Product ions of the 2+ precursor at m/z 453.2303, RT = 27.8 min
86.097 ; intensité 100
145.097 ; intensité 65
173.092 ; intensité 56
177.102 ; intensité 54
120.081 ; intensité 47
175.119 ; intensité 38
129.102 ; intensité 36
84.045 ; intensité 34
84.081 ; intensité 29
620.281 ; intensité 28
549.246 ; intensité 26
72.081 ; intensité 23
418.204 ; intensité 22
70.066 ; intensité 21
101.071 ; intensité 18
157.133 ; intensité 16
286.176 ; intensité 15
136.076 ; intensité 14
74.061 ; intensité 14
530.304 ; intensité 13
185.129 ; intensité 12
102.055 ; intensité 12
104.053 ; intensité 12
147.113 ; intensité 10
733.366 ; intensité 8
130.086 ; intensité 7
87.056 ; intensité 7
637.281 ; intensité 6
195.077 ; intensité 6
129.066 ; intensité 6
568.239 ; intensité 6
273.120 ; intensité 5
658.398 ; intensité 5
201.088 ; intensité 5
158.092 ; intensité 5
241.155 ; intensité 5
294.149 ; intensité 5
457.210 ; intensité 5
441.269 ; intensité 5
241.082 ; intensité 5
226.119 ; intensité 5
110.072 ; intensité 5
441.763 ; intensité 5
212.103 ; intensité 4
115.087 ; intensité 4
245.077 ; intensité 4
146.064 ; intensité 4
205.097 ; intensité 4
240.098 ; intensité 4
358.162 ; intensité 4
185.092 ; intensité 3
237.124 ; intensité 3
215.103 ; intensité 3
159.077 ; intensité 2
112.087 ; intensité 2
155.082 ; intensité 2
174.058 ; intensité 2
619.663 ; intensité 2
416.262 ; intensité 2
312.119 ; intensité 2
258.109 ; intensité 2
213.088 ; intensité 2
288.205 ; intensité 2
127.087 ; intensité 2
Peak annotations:
| m/z | ion |
|---|---|
| 175.119 | y1+ |
| 418.204 | y4+ |
| 549.246 | y5+ |
| 620.281 | y6+ |
| 733.366 | y7+ |
| 173.092 | b2+ |
| 286.176 | b3+ |
| 158.092 | y1-NH3+ |
| 273.120 | y2-NH3+ |
| 155.082 | b2-H2O+ |
| 74.061 | a1+ |
| 145.097 | a2+ |
| 101.071 | GA-CO internal |
| 129.066 | GA internal |
| 157.133 | AL-CO internal |
| 185.129 | AL internal |
| 86.097 | imm L/I |
| 104.053 | imm M |
| 112.087 | imm R-NH3 |
Leading candidate: TALAMGADR
Confidence in the match: 99%
Mods: none
Calculated mass: 904.4437 Da
Precursor error: +2.6 ppm
Protein match: Electron transfer flavoprotein subunit beta (ETFB, P38117)
Order taken from the database: T1-A2, G6-D8

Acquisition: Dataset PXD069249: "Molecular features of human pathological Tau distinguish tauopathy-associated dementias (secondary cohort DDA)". Taxonomy: Homo sapiens. Proteins were proteolysed with trypsin. Acquisition details: instrument Q Exactive HF, fragmentation HCD.